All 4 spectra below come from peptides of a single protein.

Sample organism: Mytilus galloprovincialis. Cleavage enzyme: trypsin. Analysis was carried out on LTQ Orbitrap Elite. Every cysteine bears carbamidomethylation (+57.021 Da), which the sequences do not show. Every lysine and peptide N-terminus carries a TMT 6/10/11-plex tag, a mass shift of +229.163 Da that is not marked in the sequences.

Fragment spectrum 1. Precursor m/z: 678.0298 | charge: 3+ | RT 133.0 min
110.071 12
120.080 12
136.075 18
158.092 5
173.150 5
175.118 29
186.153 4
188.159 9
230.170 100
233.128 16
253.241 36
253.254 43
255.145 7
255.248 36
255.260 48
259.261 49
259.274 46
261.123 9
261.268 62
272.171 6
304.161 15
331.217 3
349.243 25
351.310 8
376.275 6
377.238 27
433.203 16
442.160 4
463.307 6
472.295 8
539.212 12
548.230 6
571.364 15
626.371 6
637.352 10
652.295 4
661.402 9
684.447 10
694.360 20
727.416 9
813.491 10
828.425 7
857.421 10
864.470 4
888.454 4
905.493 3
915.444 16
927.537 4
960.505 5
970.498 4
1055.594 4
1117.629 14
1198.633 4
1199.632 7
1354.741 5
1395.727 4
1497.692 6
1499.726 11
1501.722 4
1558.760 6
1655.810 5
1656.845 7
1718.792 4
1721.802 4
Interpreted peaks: y(1) +R = 175.118, y(2) +E = 304.161, y(3) +E = 433.203, y(4) +D = 548.230, y(5) +K = 905.493, y(7) +LV = 1117.629, y(9) +YD = 1395.727, y(11) 2+ +PY = 828.425, b(1) +F = 377.238, b(3) +PY = 637.352, b(5) +YD = 915.444, y(1)-NH3 = 158.092, y(5)-NH3 = 888.454, a(1) = 349.243, internal YYD = 442.160, internal PYYD = 539.212, internal PYYDL = 652.295, imm(F) = 120.080, imm(Y) = 136.075, intact tag = 230.170
Plausible peptides:
#1 FPYYDLVKDEER: very high

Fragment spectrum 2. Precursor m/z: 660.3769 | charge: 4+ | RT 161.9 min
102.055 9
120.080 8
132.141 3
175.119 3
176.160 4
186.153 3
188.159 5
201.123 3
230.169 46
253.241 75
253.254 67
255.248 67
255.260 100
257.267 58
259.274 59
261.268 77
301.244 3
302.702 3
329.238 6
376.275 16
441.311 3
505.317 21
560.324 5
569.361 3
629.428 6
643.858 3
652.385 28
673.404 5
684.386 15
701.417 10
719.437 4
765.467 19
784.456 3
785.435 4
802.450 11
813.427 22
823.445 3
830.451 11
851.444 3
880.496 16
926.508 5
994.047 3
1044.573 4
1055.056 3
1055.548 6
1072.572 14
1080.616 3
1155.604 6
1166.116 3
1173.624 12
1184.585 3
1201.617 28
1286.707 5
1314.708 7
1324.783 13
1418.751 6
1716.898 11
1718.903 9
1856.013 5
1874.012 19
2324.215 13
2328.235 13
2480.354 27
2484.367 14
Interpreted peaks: y(1) +K = 376.275, y(2) +E = 505.317, y(3) +F = 652.385, y(4) +L = 765.467, y(5) +D = 880.496, y(7) +SK = 1324.783, y(8) 2+ +L = 719.437, b(1) +V = 329.238, b(4) +TRD = 701.417, b(5) +E = 830.451, b(7) +LE = 1072.572, b(8) +E = 1201.617, b(9) +L = 1314.708, b(12) +SKD = 1874.012, b(3)-NH3 = 569.361, b(4)-NH3 = 684.386, b(5)-NH3 = 813.427, b(6)-NH3 = 926.508, b(7)-NH3 = 1055.548, b(12)-H2O = 1856.013, a(1) = 301.244, a(8) = 1173.624, a(9) = 1286.707, internal SKD = 560.324, internal LSKD = 673.404, imm(E) = 102.055, imm(F) = 120.080, intact tag = 230.169
Plausible peptides:
#1 VTRDELEELSKDLFEK: very high

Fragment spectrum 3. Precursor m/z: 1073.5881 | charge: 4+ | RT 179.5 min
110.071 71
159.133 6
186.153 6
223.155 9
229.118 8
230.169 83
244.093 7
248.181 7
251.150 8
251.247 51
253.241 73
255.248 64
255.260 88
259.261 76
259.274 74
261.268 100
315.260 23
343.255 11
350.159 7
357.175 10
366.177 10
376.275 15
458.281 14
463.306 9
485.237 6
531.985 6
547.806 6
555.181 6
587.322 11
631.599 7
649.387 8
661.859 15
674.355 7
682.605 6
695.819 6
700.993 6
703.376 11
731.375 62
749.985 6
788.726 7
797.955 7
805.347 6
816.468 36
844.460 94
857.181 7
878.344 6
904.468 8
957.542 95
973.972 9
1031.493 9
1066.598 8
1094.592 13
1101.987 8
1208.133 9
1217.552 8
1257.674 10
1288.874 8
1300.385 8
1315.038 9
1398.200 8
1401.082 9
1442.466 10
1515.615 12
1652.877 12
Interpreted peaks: y(1) +K = 376.275, y(2) +S = 463.306, y(3) +W = 649.387, y(10) = 1652.877, y(15) 2+ = 1257.674, b(1) +L = 343.255, b(2) +D = 458.281, b(3) +E = 587.322, b(4) +S = 674.355, b(5) +G = 731.375, b(6) +I = 844.460, b(7) +L = 957.542, b(8) +H = 1094.592, b(8) 2+ = 547.806, b(10) 2+ +LD = 661.859, y(2)-H2O 2+ = 223.155, a(1) = 315.260, a(5) = 703.376, a(6) = 816.468, internal LDQ = 357.175, internal HLD = 366.177, imm(H) = 110.071, intact tag = 230.169
Plausible peptides:
#1 LDESGILHLDQVEVVFEKEEAKEESTWSK: high

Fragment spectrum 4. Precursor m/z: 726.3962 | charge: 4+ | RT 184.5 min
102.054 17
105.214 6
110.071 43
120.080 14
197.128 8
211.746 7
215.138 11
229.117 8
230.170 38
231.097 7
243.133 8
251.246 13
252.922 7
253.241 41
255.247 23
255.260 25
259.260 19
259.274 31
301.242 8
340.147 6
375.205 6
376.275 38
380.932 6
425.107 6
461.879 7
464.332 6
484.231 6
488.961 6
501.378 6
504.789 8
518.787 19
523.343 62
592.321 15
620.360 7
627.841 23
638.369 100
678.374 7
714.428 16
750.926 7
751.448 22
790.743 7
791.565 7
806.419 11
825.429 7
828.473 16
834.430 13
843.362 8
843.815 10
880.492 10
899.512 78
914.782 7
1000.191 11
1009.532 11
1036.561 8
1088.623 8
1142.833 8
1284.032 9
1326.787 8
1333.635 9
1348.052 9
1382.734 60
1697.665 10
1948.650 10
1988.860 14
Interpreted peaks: y(1) +K = 376.275, y(2) +F = 523.343, y(3) +D = 638.369, y(4) +I = 751.448, y(5) +E = 880.492, y(6) +E = 1009.532, b(5) = 714.428, b(6) +N = 828.473, b(7) +A = 899.512, b(8) +H = 1036.561, b(8) 2+ = 518.787, b(9) 2+ +F = 592.321, b(10) 2+ +A = 627.841, b(11) +Q = 1382.734, b(14) 2+ +VEG = 834.430, y(3)-H2O = 620.360, b(14)-H2O 2+ = 825.429, a(1) = 301.242, internal LE-CO = 215.138, internal VE = 229.117, internal LE = 243.133, internal HFAQ = 484.231, imm(E) = 102.054, imm(H) = 110.071, imm(F) = 120.080, intact tag = 230.170
Plausible peptides:
#1 VLSANNAHFAQVEGLLEEIDFK: very high

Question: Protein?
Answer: Hypoxia up-regulated protein 1 (MGAL_10B092176A, A0A8B6D4X4).

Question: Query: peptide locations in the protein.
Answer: FPYYDLVKDEER (110-121), VLSANNAHFAQVEGLLEEIDFK (310-331), VTRDELEELSKDLFEK (334-349), LDESGILHLDQVEVVFEKEEAKEESTWSK (537-565).

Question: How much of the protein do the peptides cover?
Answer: Covered residues: 79/593 (13%).